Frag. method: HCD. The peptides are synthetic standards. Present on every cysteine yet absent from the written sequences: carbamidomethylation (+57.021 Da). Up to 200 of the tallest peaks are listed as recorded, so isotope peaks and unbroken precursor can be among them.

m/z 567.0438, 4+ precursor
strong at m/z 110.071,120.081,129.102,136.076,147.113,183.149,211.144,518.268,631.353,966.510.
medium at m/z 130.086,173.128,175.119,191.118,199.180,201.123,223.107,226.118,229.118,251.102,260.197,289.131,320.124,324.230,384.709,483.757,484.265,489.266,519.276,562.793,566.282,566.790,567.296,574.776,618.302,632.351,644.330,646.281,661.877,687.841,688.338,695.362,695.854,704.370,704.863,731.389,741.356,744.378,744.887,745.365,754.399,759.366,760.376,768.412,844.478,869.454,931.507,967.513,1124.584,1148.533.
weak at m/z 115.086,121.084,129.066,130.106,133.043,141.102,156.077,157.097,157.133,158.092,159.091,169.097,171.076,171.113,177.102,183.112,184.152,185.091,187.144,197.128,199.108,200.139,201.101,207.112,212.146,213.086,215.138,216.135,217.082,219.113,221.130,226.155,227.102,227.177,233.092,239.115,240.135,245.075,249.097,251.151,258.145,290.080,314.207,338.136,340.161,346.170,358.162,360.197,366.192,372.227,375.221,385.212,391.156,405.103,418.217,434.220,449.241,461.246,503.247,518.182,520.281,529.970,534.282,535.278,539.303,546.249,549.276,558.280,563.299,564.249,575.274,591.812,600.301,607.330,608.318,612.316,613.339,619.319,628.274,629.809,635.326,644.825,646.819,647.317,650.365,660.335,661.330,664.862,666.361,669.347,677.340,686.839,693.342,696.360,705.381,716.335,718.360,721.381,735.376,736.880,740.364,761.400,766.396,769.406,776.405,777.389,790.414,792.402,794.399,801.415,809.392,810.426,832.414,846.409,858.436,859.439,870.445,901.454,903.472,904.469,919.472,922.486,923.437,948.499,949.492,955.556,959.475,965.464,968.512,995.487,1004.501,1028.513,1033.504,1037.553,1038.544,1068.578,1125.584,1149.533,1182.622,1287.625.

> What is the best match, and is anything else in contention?
LDECKIVPQNHSLLENDLK
Confidence: very high, 99%

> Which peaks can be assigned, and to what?
147.113 -> y1, 260.197 -> y2, 375.221 -> y3, 489.266 -> y4, 618.302 -> y5, 731.389 -> y6, 366.192 -> y6²⁺, 844.478 -> y7, 931.507 -> y8, 1068.578 -> y9, 1182.622 -> y10, 591.812 -> y10²⁺, 704.370 -> y12²⁺, 810.426 -> y14²⁺, 229.118 -> b2, 358.162 -> b3, 518.182 -> b4, 646.281 -> b5, 759.366 -> b6, 858.436 -> b7, 129.102 -> y1-H2O, 130.086 -> y1-NH3, 600.301 -> y5-H2O, 646.819 -> y11-H2O²⁺, 647.317 -> y11-NH3²⁺, 695.362 -> y12-H2O²⁺, 695.854 -> y12-NH3²⁺, 744.887 -> y13-H2O²⁺, 628.274 -> b5-H2O, 741.356 -> b6-H2O, 201.123 -> a2, 562.793 -> precursor-NH3⁴⁺, 314.207 -> int SLL, 340.161 -> int PQN, 405.103 -> int DEC, 564.249 -> int PQNHS, 110.071 -> immonium H, 133.043 -> immonium C(cam), 130.106 -> y1-H2O iso1, 696.360 -> y12-NH3²⁺ iso1, 760.376 -> b6 iso1, 859.439 -> b7 iso1

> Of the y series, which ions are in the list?
y1, y2, y3, y4, y5, y6, y7, y8, y9, y10, y12 and y14.

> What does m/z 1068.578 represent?
m/z 1068.578 = y9; the last 9 residues (HSLLENDLK), charge 1+.